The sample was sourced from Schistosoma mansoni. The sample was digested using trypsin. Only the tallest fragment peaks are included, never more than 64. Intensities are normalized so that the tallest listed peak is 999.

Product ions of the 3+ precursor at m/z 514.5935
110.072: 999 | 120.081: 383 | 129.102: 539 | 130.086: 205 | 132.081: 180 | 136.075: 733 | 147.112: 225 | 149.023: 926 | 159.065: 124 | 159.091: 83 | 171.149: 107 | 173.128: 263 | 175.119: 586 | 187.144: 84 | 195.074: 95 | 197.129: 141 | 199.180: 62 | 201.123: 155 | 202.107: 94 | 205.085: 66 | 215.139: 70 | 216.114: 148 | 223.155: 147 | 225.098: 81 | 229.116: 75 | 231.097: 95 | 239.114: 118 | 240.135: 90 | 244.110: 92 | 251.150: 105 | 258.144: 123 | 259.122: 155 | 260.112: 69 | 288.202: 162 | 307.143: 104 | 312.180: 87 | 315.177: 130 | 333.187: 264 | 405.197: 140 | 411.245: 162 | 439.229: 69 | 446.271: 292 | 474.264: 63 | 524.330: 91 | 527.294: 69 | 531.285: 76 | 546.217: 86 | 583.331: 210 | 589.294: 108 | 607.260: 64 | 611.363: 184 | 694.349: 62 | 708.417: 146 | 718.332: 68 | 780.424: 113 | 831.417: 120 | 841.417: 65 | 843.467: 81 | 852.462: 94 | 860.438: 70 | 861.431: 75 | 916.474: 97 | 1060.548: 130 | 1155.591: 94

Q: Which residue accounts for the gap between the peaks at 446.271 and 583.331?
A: The two peaks differ by 137.060; this matches histidine (H), residue mass 137.059.

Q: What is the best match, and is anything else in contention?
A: GWTHSIYNHISAR
Estimated confidence: very high
Other possibilities: none

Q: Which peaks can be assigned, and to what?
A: 175.119 is y(1), 333.187 is y(3), 446.271 is y(4), 583.331 is y(5), 860.438 is y(7), 1060.548 is y(9), 244.110 is b(2), 315.177 is y(3)-18, 216.114 is a(2), 439.229 is int THSI, 110.072 is H immonium, 136.075 is Y immonium, 159.091 is W immonium

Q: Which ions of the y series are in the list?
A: y1, y3, y4, y5, y7 and y9.

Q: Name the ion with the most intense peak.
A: The ion at m/z 110.072 is H immonium, corresponding to the immonium ion of histidine.